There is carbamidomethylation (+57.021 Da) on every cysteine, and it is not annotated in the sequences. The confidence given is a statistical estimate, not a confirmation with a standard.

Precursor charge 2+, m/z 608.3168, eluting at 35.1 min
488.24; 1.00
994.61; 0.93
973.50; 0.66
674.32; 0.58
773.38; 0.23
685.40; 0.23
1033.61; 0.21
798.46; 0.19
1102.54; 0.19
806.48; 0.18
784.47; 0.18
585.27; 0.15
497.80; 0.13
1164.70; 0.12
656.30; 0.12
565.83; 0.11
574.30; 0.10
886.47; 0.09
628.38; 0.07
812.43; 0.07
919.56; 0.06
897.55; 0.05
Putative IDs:
1. LESLVWPEDK	0.99
Mods: none | Elemental formula: C56H86N12O18 | Theoretical neutral mass: 1214.6183 Da | Matched intensity: 51% | Backbone bonds with an ion: 6 of 9 | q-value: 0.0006
Fragment annotation: 488.24 (y4), 656.30 (y5-H2O), 674.32 (y5), 773.38 (y6), 886.47 (y7), 973.50 (y8), 1102.54 (y9)
Further peaks fit a co-eluting peptide: NIPGNYGLPIVGPIKDR/3 at m/z 608.35, with 628.38 (y5), 685.40 (y6), 784.47 (y7), 994.61 (y9)

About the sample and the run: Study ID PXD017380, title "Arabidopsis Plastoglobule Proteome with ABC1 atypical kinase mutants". The sample was taken from Arabidopsis thaliana. The sample: strain: Col-0; time: 2.5 weeks growth; medium: soil, 16 hour photoperiod. Digested with trypsin. MS/MS acquired on Q Exactive.